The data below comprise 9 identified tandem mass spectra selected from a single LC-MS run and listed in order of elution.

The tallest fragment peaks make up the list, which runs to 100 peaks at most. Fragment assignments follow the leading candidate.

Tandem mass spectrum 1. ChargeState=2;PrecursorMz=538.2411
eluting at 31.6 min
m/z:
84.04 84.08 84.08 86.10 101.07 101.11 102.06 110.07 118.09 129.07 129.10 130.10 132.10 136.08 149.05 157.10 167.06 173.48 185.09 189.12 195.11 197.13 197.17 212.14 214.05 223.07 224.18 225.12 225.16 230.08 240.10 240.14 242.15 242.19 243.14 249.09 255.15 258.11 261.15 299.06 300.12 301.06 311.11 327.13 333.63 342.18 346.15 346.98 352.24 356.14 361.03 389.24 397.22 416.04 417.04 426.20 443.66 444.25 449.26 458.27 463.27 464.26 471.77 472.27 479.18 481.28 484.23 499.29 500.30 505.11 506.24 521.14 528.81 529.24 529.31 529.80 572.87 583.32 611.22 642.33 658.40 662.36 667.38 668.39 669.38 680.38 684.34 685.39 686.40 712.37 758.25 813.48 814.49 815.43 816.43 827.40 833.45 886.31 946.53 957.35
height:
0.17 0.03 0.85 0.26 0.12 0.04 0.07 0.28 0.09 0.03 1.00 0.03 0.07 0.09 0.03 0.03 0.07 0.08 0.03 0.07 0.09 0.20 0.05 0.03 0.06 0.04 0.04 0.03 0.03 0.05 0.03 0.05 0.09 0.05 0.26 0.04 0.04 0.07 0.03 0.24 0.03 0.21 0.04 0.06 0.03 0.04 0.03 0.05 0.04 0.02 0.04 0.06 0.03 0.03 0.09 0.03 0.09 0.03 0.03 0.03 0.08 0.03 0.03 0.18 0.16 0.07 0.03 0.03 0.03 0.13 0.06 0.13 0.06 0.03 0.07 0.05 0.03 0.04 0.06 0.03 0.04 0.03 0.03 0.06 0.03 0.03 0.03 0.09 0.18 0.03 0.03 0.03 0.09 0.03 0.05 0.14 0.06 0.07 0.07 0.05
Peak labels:
118.09	y1
255.15	y2
342.18	y3
583.32	y5
712.37	y6
827.40	y7
249.09	b2
185.09	b2-CH4SO
300.12	b3-CH4SO
506.24	p-CH4SO 2+
529.24	p-H2O 2+
84.04	Imm-E-H2O
86.10	Imm-L/I
101.07	Imm-Q
102.06	Imm-E
110.07	Imm-H
Ranked matches: {"TM(ox)DEIQSHV": 0.90}
Chemical formula: C43H70N12O18S; Precursor mass error: +2.3 ppm; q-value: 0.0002; Species: Homo sapiens; Order taken from the database: T1-M2, I5-Q6
Likely also present: KLQESVKEI [z=2] - y1 132.10, b2 242.19, y2 261.15, y3 389.24, b4 499.29, b6 685.39, b7 813.48

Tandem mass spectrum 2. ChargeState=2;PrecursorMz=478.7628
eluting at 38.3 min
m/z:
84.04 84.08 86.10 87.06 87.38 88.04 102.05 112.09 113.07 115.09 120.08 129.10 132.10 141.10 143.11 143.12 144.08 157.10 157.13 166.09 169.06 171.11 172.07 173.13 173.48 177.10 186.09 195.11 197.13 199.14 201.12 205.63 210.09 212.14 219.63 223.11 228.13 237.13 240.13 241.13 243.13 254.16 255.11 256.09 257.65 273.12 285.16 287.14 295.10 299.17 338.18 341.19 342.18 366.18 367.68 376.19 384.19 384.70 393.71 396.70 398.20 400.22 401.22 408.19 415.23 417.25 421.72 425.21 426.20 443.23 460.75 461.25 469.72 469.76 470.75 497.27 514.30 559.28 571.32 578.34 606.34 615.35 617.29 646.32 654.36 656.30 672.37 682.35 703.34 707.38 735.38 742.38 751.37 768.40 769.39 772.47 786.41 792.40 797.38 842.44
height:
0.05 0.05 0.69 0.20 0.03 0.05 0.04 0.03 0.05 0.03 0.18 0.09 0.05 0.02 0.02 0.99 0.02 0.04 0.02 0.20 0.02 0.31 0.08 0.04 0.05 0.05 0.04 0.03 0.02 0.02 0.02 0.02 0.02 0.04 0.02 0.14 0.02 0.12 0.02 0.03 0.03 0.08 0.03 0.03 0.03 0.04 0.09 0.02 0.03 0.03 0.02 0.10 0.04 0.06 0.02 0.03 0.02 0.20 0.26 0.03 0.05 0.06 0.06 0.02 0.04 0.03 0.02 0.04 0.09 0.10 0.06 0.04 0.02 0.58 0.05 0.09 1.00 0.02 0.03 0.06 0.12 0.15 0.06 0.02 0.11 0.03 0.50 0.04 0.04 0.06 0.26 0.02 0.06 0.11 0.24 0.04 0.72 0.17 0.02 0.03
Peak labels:
132.10	y1
417.25	y3
514.30	y4
257.65	y4 2+
615.35	y5
672.37	y6
786.41	y7
393.71	y7 2+
171.11	b2
285.16	b3
342.18	b4
443.23	b5
243.13	y2-H2O
400.22	y3-NH3
497.27	y4-NH3
299.17	y5-H2O 2+
654.36	y6-H2O
768.40	y7-H2O
769.39	y7-NH3
384.70	y7-H2O 2+
425.21	b5-H2O
426.20	b5-NH3
143.12	a2
415.23	a5
469.76	p-H2O 2+
144.08	int(NG-CO)
172.07	int(NG)
228.13	int(LN)
254.16	int(PR)
255.11	int(NGT-H2O)
273.12	int(NGT)
84.04	Imm-E-H2O
86.10	Imm-L/I
87.06	Imm-N
102.05	Imm-E
112.09	Imm-R-NH3
Ranked matches: {"GLNGTPREL": 0.99}
Chemical formula: C40H69N13O14; Precursor mass error: +2.5 ppm; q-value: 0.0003; Species: Homo sapiens; Order taken from the database: G1-L2, R7-E8

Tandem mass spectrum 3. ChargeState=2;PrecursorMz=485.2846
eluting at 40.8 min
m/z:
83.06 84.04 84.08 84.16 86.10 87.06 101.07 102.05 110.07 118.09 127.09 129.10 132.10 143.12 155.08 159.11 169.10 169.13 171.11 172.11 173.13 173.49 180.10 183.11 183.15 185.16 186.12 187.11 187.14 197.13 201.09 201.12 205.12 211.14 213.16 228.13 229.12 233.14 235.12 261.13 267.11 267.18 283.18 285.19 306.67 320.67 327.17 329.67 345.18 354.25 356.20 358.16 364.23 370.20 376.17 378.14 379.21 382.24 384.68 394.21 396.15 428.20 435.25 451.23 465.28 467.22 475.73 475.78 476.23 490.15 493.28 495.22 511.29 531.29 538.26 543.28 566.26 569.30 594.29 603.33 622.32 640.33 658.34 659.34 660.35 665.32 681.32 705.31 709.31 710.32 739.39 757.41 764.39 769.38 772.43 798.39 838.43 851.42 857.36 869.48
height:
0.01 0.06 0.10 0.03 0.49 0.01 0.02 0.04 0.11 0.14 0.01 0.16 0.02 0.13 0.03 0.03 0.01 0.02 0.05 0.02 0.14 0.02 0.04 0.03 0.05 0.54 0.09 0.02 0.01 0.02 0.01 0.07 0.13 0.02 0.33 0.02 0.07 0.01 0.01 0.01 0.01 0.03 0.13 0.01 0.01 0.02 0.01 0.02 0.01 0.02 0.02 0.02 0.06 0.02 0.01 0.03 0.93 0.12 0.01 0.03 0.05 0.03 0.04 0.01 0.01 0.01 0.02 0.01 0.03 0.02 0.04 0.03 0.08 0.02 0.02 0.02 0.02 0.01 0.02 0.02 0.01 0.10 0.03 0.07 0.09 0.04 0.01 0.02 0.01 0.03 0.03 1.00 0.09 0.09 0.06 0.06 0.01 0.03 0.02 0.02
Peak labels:
118.09	y1
376.17	y3
603.33	y5
660.35	y6
757.41	y7
379.21	y7 2+
213.16	b2
229.12	y2-H2O
358.16	y3-H2O
739.39	y7-H2O
370.20	y7-H2O 2+
185.16	a2
127.09	int(PG-CO)
155.08	int(PG)
183.15	int(IP-CO)
186.12	int(GK)
211.14	int(IP)
283.18	int(PGK)
285.19	int(GKV)
382.24	int(PGKV)
511.29	int(PGKVE)
640.33	int(PGKVEE)
84.04	Imm-E-H2O
84.08	Imm-K-NH3
86.10	Imm-L/I
102.05	Imm-E
Ranked matches: {"VIPGKVEEV": 0.98}
Chemical formula: C44H76N10O14; Precursor mass error: +0.4 ppm; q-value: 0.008; Species: Homo sapiens; Order taken from the database: V1-I2, K5-V6
Likely also present: AVEEHVVSV [z=2] - b2 171.11, y2 205.12, b5 566.26, b6 665.32, b7 764.39, y7 798.39, b8 851.42

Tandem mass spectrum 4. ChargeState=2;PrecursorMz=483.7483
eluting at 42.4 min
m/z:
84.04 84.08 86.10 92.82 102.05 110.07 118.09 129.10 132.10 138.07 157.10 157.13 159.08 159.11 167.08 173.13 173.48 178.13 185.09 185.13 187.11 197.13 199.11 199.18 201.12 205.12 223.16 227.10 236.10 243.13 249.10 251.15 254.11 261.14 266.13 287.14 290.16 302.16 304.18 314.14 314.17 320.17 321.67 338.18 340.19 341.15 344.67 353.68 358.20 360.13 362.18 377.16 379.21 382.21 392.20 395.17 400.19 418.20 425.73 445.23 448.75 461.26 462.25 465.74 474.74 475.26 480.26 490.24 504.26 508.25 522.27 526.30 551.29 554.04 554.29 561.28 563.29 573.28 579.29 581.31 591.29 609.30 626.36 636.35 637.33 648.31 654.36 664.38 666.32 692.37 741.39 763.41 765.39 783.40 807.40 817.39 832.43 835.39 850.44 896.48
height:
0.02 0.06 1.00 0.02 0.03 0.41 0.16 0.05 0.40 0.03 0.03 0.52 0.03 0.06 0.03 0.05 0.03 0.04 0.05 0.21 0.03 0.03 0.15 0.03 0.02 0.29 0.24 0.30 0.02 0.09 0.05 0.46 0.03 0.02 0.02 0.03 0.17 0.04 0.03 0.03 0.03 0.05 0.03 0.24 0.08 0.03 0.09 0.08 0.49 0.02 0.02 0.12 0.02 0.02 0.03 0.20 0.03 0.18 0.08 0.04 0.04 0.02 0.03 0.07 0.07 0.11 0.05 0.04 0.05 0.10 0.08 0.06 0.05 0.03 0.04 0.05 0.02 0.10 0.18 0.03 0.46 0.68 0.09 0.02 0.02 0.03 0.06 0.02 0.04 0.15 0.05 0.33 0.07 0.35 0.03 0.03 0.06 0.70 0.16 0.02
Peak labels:
132.10	y1
261.14	y2
358.20	y3
445.23	y4
251.15	b2
338.18	b3
522.27	b5
609.30	b6
353.68	b7 2+
835.39	b8
418.20	b8 2+
243.13	y2-H2O
340.19	y3-H2O
320.17	b3-H2O
504.26	b5-H2O
591.29	b6-H2O
344.67	b7-H2O 2+
817.39	b8-H2O
223.16	a2
581.31	a6
807.40	a8
474.74	p-H2O 2+
157.10	int(SP-CO)
167.08	int(SP-H2O)
173.13	int(LS-CO)
185.09	int(SP)
199.11	int(PE-CO)
201.12	int(LS)
227.10	int(PE)
314.14	int(SPE)
84.04	Imm-E-H2O
86.10	Imm-L/I
102.05	Imm-E
110.07	Imm-H
Ranked matches: {"HLSPSSPEI": 0.99}
Chemical formula: C42H67N11O15; Precursor mass error: +0.2 ppm; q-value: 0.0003; Species: Homo sapiens; Order taken from the database: H1-L2, P4-S5
Likely also present: ALEQHIASV [z=2] - y1 118.09, b2 185.13, y2 205.12, b3 314.17, y5 526.30, b5 579.29, y6 654.36, b6 692.37, b7 763.41, y7 783.40, b8 850.44, y8 896.48

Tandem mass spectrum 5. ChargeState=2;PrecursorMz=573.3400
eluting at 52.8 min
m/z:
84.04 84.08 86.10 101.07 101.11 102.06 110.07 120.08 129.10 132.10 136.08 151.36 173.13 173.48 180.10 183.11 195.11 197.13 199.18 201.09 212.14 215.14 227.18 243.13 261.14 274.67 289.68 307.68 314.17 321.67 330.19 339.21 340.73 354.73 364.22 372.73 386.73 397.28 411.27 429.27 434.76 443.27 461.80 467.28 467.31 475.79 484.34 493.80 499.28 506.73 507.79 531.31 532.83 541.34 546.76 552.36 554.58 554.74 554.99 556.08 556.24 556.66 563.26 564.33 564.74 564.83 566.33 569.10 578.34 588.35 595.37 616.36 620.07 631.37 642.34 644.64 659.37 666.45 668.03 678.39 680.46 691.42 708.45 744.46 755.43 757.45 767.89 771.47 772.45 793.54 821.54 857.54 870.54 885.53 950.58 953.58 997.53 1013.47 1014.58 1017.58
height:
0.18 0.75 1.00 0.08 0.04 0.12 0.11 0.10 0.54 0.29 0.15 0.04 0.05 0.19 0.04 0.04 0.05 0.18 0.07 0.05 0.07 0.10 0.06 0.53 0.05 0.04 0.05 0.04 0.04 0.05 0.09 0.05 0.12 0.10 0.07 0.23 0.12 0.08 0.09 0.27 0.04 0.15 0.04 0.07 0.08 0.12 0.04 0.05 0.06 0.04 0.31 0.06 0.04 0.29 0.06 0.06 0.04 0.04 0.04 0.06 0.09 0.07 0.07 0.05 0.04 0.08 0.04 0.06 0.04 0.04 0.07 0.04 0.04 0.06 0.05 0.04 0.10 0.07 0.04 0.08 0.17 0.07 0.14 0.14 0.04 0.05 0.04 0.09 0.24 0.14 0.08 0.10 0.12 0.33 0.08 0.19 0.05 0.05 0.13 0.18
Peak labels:
132.10	y1
261.14	y2
771.47	y6
870.54	y7
1017.58	y8
531.31	b4
659.37	b5
330.19	b5 2+
772.45	b6
386.73	b6 2+
885.53	b7
443.27	b7 2+
1014.58	b8
507.79	b8 2+
243.13	y2-H2O
953.58	y8-CH4SO
212.14	b2-CH4SO
467.31	b4-CH4SO
595.37	b5-CH4SO
642.34	b5-NH3
321.67	b5-NH3 2+
708.45	b6-CH4SO
755.43	b6-NH3
821.54	b7-CH4SO
434.76	b7-NH3 2+
950.58	b8-CH4SO
499.28	b8-NH3 2+
101.11	a1
631.37	a5
744.46	a6
857.54	a7
541.34	p-CH4SO 2+
564.33	p-H2O 2+
564.83	p-NH3 2+
84.04	Imm-E-H2O
84.08	Imm-K-NH3
86.10	Imm-L/I
101.07	Imm-Q
102.06	Imm-E
Ranked matches: {"KM(ox)VRQILEL": 0.99}
Chemical formula: C50H92N14O14S; Precursor mass error: +1.4 ppm; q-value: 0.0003; Species: Homo sapiens; Order taken from the database: none

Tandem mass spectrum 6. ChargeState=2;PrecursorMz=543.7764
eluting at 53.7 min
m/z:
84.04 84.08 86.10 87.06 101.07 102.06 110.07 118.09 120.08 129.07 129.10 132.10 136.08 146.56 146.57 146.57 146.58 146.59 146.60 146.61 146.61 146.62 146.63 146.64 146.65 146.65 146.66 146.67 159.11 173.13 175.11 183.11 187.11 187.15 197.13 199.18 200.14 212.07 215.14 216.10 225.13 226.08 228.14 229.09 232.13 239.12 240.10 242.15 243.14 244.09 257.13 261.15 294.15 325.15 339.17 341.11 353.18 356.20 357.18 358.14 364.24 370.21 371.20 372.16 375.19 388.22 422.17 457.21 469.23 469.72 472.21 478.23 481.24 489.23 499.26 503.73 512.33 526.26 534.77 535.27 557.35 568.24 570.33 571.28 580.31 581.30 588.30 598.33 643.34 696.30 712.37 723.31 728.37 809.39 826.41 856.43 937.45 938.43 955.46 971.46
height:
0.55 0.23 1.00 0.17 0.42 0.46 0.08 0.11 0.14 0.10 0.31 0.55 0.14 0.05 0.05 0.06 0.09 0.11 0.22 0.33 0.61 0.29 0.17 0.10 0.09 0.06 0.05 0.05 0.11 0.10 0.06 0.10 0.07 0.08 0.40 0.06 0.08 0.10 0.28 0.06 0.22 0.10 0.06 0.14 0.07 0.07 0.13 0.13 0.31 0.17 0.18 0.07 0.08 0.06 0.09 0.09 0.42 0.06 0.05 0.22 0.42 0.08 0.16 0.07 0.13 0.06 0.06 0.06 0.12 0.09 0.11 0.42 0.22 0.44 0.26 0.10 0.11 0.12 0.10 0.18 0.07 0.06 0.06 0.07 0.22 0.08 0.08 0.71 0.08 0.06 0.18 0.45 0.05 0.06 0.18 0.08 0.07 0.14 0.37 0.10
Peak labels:
132.10	y1
261.15	y2
375.19	y3
489.23	y4
588.30	y5
243.14	b2
371.20	b3
499.26	b4
598.33	b5
712.37	b6
826.41	b7
955.46	b8
357.18	y3-H2O
472.21	y4-NH3
571.28	y5-NH3
225.13	b2-H2O
353.18	b3-H2O
481.24	b4-H2O
580.31	b5-H2O
809.39	b7-NH3
937.45	b8-H2O
938.43	b8-NH3
102.06	a1
215.14	a2
570.33	a5
534.77	p-H2O 2+
535.27	p-NH3 2+
200.14	int(QV-CO)
216.10	int(NE-CO)
226.08	int(NE-H2O)
228.14	int(QV)
229.09	int(NN)
242.15	int(LQ)
244.09	int(NE)
257.13	int(QQ)
356.20	int(QQV)
358.14	int(NNE)
370.21	int(LQQ)
457.21	int(VNNE)
84.04	Imm-E-H2O
86.10	Imm-L/I
87.06	Imm-N
101.07	Imm-Q
Ranked matches: {"ELQQVNNEL": 0.99}
Chemical formula: C45H75N13O18; Precursor mass error: +2.7 ppm; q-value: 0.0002; Species: Homo sapiens; Order taken from the database: E1-L2

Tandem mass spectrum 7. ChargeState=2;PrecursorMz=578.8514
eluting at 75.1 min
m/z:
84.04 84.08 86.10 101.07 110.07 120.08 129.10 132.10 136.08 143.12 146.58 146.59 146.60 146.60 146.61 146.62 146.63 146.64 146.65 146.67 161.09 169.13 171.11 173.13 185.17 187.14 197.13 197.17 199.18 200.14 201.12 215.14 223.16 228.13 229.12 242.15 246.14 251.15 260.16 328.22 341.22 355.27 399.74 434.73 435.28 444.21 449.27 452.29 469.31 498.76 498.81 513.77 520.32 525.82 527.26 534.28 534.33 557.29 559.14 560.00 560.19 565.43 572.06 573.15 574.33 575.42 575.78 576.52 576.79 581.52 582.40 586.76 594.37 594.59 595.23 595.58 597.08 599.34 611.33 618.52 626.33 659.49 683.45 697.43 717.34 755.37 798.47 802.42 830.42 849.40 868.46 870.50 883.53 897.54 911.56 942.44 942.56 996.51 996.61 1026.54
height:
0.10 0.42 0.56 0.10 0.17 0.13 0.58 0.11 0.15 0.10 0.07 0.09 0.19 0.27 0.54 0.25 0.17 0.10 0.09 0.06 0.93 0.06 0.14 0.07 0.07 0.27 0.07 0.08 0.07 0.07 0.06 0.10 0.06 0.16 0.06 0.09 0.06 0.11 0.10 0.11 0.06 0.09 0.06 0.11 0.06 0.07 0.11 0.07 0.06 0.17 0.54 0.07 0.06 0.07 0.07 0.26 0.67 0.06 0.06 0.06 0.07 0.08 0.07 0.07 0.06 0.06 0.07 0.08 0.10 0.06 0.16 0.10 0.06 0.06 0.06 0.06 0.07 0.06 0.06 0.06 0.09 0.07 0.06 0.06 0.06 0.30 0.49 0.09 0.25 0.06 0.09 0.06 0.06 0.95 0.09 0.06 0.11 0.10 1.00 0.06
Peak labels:
161.09	y2
260.16	y3
355.27	b3
469.31	b4
582.40	b5
683.45	b6
798.47	b7
399.74	b7 2+
897.54	b8
449.27	b8 2+
996.61	b9
498.81	b9 2+
534.33	b10 2+
242.15	y3-H2O
341.22	y4-H2O
557.29	y6-H2O
452.29	b4-NH3
525.82	b10-NH3 2+
444.21	int(NITD)
84.08	Imm-K-NH3
86.10	Imm-L/I
Ranked matches: {"KILNITDVVAA": 0.99}
Chemical formula: C52H93N13O16; Precursor mass error: +1.7 ppm; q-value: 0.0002; Species: Homo sapiens; Order taken from the database: K1-L3
Likely also present: HLFEVELQAA [z=2] - b2 251.15, b4 527.26, b5 626.33, b6 755.37, b7 868.46, b8 996.51

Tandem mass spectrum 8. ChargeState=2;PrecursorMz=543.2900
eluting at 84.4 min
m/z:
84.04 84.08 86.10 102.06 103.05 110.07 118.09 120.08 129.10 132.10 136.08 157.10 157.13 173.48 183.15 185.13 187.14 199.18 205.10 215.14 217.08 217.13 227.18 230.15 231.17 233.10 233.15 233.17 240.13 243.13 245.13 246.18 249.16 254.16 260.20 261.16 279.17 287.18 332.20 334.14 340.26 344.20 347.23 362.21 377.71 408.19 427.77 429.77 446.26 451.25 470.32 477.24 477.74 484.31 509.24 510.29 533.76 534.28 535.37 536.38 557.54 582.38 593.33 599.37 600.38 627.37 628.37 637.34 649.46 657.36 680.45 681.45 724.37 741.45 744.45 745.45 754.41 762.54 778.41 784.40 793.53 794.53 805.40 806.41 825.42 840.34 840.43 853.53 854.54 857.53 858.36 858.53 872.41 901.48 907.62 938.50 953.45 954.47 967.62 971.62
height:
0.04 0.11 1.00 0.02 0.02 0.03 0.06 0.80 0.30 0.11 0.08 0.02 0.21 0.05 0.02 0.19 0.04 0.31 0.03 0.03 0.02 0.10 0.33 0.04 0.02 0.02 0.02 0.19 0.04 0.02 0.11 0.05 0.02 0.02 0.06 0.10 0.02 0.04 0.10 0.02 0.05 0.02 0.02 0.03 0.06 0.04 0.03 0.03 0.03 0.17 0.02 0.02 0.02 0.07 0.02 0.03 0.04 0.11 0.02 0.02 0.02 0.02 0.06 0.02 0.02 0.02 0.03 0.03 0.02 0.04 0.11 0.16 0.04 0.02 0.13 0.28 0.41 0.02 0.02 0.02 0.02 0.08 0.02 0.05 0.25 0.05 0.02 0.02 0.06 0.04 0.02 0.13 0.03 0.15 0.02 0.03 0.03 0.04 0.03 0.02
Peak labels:
132.10	y1
260.20	y2
446.26	y4
593.33	y5
724.37	y6
825.42	y7
938.50	y8
261.16	b2
362.21	b3
477.74	b8 2+
344.20	b3-H2O
233.17	a2
534.28	p-H2O 2+
334.14	int(FGE)
84.04	Imm-E-H2O
84.08	Imm-K-NH3
86.10	Imm-L/I
102.06	Imm-E
120.08	Imm-F
Ranked matches: {"FLTMFGEKL": 0.99}
Chemical formula: C52H80N10O13S; Precursor mass error: +2.5 ppm; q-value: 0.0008; Order taken from the database: G6-E7

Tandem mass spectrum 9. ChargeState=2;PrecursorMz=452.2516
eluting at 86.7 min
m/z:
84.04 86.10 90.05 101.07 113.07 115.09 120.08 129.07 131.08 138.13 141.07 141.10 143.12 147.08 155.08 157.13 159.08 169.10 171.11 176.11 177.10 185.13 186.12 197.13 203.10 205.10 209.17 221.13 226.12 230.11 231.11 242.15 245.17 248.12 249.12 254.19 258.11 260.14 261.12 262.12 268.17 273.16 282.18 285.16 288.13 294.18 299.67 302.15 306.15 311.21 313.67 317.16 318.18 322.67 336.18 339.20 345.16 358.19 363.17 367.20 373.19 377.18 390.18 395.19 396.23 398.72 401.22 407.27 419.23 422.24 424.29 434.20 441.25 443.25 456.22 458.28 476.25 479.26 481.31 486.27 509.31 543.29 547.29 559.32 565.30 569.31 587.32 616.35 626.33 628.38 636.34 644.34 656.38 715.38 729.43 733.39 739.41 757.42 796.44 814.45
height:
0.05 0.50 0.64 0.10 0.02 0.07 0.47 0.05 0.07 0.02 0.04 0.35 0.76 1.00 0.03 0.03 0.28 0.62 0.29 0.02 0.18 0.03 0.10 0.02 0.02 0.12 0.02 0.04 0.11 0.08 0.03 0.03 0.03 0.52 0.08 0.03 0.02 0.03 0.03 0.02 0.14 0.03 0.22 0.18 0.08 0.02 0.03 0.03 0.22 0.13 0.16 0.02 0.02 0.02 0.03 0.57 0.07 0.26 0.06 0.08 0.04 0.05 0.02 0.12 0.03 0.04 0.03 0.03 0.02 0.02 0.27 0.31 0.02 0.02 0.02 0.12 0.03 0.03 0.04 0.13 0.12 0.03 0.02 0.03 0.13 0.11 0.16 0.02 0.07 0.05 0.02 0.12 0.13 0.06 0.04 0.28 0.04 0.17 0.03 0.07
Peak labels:
90.05	y1
147.08	y2
248.12	y3
395.19	y4
565.30	y6
636.34	y7
733.39	y8
171.11	b2
268.17	b3
339.20	b4
509.31	b6
656.38	b7
757.42	b8
814.45	b9
129.07	y2-H2O
230.11	y3-H2O
377.18	y4-H2O
434.20	y5-H2O
547.29	y6-H2O
715.38	y8-H2O
739.41	b8-H2O
796.44	b9-H2O
143.12	a2
311.21	a4
481.31	a6
628.38	a7
729.43	a8
443.25	p-H2O 2+
131.08	int(TG-CO)
141.07	int(TG-H2O)
141.10	int(PA-CO)
157.13	int(AL-CO)
159.08	int(TG)
169.10	int(PA)
177.10	int(GF-CO)
185.13	int(AL)
205.10	int(GF)
221.13	int(FT-CO)
231.11	int(FT-H2O)
242.15	int(ALG)
249.12	int(FT)
282.18	int(LPA)
288.13	int(GFT-H2O)
306.15	int(GFT)
318.18	int(LGF)
363.17	int(GFTG)
419.23	int(LGFT)
486.27	int(PALGF)
587.32	int(PALGFT)
86.10	Imm-L/I
120.08	Imm-F
Ranked matches: {"GLPALGFTGA": 0.99}
Chemical formula: C42H66N10O12; Precursor mass error: +2.7 ppm; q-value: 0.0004; Species: Homo sapiens; Order taken from the database: G1-L2, L5-G6

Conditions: Sample from Homo sapiens. Conditions of this sample: run type: fraction series; strain: SK-N-MC expressing HLA-A*02:01; material: cells; health: Ewing sarcoma; treatment: interferon gamma; dose: 100 IU/mL; time: 24 h; extract: HLA class I peptides (bb7.2 immunoprecipitation); fraction: 4. No protease was used to prepare these peptides. Mass spectrometer Orbitrap Fusion, fragmentation HCD.